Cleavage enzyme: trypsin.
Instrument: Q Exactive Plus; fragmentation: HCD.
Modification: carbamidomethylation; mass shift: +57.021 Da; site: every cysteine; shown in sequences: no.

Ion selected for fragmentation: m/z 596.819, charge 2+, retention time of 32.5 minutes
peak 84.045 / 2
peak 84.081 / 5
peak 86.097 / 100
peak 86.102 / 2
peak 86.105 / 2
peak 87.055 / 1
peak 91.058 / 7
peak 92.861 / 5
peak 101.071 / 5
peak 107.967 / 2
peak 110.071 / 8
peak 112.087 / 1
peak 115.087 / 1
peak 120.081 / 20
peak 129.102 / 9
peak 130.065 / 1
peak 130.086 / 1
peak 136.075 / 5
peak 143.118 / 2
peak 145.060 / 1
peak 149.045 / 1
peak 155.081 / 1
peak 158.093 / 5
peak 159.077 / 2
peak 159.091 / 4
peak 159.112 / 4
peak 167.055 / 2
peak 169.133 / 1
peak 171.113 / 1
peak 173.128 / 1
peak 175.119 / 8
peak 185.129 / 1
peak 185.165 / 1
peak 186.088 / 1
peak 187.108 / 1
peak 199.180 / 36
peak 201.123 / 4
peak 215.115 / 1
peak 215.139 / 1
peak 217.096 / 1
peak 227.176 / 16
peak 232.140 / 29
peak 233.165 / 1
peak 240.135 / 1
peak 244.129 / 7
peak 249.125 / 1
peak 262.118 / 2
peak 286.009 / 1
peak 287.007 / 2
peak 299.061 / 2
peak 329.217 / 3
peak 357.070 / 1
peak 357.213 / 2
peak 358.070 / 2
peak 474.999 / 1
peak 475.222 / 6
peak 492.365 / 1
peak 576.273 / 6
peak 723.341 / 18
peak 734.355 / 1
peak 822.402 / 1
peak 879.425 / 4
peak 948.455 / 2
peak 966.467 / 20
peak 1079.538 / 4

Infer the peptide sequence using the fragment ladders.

Given a precursor m/z of 596.819 and a charge of 2+, the neutral mass equals 1191.623 Da.

For the y series, read from the C-terminus and start from water plus a proton (19.018):
y1 175.119: +156.101 = R
y2 232.140: +57.021 = G
y? 475.222: +243.082 = a mass that would fit D + Q, or E + N, or G + W
y? 576.273: +101.051 = T
y? 723.341: +147.068 = F
y? 822.402: +99.061 = V
y? 879.425: +57.023 = G
y? 966.467: +87.042 = S
y? 1079.538: +113.071 = L/I
From the final y ion to the full peptide (MH+): 113.09 = L/I

These steps get as far as LLSGVFT<243.082>GR, leaving the gaps open. Any L could be I.

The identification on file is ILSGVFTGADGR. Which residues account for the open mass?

243.082 Da is GAD, whose residues add up to 243.086.
Whole peptide: calculated 1191.625 Da, measured 1191.623.

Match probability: 99%
Fragment assignments: immonium L/I = 86.097, immonium R-NH3 = 112.087, immonium F = 120.081, internal SG = 145.060, y1-NH3+ = 158.093, internal TG = 159.077, internal LS-CO = 173.128, y1+ = 175.119, a2+ = 199.180, internal LS = 201.123, y2-NH3+ = 215.115, b2+ = 227.176, y2+ = 232.140, internal SGV = 244.129, internal FT = 249.125, internal LSGV = 357.213, y5+ = 475.222, y6+ = 576.273, y7+ = 723.341, y8+ = 822.402, y9+ = 879.425, y10-H2O+ = 948.455, y10+ = 966.467, y11+ = 1079.538